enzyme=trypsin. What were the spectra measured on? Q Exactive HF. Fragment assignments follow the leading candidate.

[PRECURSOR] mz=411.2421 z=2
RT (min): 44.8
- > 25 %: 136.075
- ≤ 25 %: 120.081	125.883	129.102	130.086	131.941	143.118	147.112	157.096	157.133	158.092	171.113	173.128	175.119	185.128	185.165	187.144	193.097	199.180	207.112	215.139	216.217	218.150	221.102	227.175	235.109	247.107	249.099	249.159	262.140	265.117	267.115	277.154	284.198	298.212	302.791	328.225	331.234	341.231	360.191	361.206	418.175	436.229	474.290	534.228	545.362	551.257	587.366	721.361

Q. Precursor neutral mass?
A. 820.470 Da, where the mass equals 2 times (m/z − 1.00728).

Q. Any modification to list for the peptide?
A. No, nothing to report.

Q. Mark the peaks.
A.
147.112 → y1
262.140 → y2
361.206 → y3
474.290 → y4
587.366 → y5
235.109 → b2
129.102 → y1-H2O
130.086 → y1-NH3
207.112 → a2
157.133 → internal AL-CO
185.128 → internal AL
199.180 → internal LL-CO
227.175 → internal LL
298.212 → internal ALL
136.075 → Y immonium

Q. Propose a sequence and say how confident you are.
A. {"YALLVDK": "98%"}